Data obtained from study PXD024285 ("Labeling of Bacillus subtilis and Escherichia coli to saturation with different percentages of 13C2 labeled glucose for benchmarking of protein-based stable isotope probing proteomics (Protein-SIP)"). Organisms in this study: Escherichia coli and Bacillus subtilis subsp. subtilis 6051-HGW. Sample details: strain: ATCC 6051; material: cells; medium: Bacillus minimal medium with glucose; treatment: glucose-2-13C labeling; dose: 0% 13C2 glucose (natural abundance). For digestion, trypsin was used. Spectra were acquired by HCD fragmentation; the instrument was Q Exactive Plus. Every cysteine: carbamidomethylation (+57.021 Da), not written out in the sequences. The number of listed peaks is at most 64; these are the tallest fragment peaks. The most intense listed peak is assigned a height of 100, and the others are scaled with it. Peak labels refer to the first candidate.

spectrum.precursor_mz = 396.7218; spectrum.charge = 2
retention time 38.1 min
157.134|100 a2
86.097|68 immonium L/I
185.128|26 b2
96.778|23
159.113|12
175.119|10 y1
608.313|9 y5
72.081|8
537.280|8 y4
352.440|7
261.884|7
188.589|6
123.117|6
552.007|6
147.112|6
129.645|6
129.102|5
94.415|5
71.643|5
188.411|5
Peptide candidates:
1. AIAAYQR, fairly confident
Mods: none
Molecular formula: C35H57N11O10
Calculated mass: 791.4290 Da
Precursor error: +0.1 ppm
Backbone bonds with an ion: 3 of 6